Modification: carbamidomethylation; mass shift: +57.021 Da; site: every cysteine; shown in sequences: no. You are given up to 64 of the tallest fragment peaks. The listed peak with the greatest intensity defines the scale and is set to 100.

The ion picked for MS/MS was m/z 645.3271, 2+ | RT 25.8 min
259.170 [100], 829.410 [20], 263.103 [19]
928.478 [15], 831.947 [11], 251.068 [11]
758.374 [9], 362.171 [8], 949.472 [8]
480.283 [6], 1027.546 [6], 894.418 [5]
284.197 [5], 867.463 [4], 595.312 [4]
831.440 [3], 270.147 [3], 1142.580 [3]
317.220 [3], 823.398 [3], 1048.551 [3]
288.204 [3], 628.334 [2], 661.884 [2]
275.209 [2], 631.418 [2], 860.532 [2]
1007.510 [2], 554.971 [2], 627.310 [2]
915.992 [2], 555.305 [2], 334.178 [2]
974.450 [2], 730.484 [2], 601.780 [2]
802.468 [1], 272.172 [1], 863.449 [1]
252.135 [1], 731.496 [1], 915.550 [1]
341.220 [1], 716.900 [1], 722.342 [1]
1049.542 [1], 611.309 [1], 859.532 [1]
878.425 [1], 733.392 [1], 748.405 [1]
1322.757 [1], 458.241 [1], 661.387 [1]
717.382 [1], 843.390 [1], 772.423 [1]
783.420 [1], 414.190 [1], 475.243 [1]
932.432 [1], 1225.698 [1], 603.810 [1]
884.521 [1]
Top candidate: FDVVAYDYGLK 0.99
Calculated monoisotopic mass: 1288.6340 Da
Precursor error: +4.4 ppm
Cleavages seen: 8 of 10
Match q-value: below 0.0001
From protein: Carbamoyl phosphate synthase small chain (carA, Q1D6L7)
Measured neutral mass: 1288.640 Da
Marked peaks:
259.170 [100] "?", 829.410 [20] "y_7", 263.103 [19] "b_2"
928.478 [15] "y_8", 831.947 [11] "?", 251.068 [11] "?"
758.374 [9] "y_6", 362.171 [8] "b_3", 949.472 [8] "?"
480.283 [6] "y_4", 1027.546 [6] "y_9", 894.418 [5] "?"
284.197 [5] "?", 867.463 [4] "?", 595.312 [4] "y_5"
831.440 [3] "?", 270.147 [3] "?", 1142.580 [3] "y_10"
317.220 [3] "y_3", 823.398 [3] "?", 1048.551 [3] "?"
288.204 [3] "?", 628.334 [2] "?", 661.884 [2] "?"
275.209 [2] "?", 631.418 [2] "?", 860.532 [2] "?"
1007.510 [2] "?", 554.971 [2] "?", 627.310 [2] "?"
915.992 [2] "?", 555.305 [2] "?", 334.178 [2] "a_3"
974.450 [2] "?", 730.484 [2] "?", 601.780 [2] "?"
802.468 [1] "?", 272.172 [1] "?", 863.449 [1] "?"
252.135 [1] "?", 731.496 [1] "?", 915.550 [1] "?"
341.220 [1] "?", 716.900 [1] "?", 722.342 [1] "?"
1049.542 [1] "?", 611.309 [1] "?", 859.532 [1] "?"
878.425 [1] "?", 733.392 [1] "?", 748.405 [1] "?"
1322.757 [1] "?", 458.241 [1] "?", 661.387 [1] "?"
717.382 [1] "?", 843.390 [1] "?", 772.423 [1] "?"
783.420 [1] "?", 414.190 [1] "?", 475.243 [1] "?"
932.432 [1] "?", 1225.698 [1] "?", 603.810 [1] "?"
884.521 [1] "?"

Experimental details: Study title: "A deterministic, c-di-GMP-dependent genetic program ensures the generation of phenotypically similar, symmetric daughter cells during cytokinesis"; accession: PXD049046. Sample source (organism): Myxococcus xanthus. Peptides were generated by digestion with trypsin. Acquisition details: instrument Orbitrap Exploris 480, fragmentation HCD.